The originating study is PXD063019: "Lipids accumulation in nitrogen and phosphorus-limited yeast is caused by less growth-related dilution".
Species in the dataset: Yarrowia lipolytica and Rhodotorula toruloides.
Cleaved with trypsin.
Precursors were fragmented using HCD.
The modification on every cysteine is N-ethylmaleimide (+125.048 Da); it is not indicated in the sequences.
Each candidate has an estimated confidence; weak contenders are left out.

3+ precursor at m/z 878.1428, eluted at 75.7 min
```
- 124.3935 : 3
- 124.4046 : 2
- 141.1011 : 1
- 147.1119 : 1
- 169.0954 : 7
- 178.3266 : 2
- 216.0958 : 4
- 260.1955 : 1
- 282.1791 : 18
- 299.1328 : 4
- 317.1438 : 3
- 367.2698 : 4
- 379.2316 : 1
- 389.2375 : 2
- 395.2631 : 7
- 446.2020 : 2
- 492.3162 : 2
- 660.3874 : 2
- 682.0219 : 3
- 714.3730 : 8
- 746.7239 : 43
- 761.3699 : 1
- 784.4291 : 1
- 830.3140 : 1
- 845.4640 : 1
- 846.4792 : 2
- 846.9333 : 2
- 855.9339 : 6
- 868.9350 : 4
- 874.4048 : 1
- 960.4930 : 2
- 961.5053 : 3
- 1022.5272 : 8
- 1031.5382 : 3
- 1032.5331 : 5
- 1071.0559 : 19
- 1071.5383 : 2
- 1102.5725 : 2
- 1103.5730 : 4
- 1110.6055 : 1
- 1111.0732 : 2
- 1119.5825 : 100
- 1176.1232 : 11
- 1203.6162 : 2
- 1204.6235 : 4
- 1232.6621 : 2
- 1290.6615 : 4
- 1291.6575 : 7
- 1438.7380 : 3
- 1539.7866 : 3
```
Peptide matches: {"PAILPPPGLAALSQGPRPSSASGFSTR": "60%"}
Neutral mass: 2631.407 Da
Peak labels:
```
- 124.3935 : 3 ?
- 124.4046 : 2 ?
- 141.1011 : 1 a2
- 147.1119 : 1 ?
- 169.0954 : 7 b2
- 178.3266 : 2 ?
- 216.0958 : 4 internal-SQ
- 260.1955 : 1 ?
- 282.1791 : 18 b3
- 299.1328 : 4 ?
- 317.1438 : 3 ?
- 367.2698 : 4 a4
- 379.2316 : 1 ?
- 389.2375 : 2 ?
- 395.2631 : 7 b4
- 446.2020 : 2 ?
- 492.3162 : 2 b5
- 660.3874 : 2 ?
- 682.0219 : 3 ?
- 714.3730 : 8 ?
- 746.7239 : 43 ?
- 761.3699 : 1 y15^2+
- 784.4291 : 1 ?
- 830.3140 : 1 ?
- 845.4640 : 1 ?
- 846.4792 : 2 ?
- 846.9333 : 2 ?
- 855.9339 : 6 ?
- 868.9350 : 4 ?
- 874.4048 : 1 ?
- 960.4930 : 2 ?
- 961.5053 : 3 ?
- 1022.5272 : 8 y21^2+
- 1031.5382 : 3 ?
- 1032.5331 : 5 ?
- 1071.0559 : 19 y22^2+
- 1071.5383 : 2 ?
- 1102.5725 : 2 ?
- 1103.5730 : 4 ?
- 1110.6055 : 1 ?
- 1111.0732 : 2 y23-17^2+
- 1119.5825 : 100 y23^2+
- 1176.1232 : 11 y24^2+
- 1203.6162 : 2 ?
- 1204.6235 : 4 ?
- 1232.6621 : 2 y25^2+
- 1290.6615 : 4 ?
- 1291.6575 : 7 ?
- 1438.7380 : 3 ?
- 1539.7866 : 3 ?
```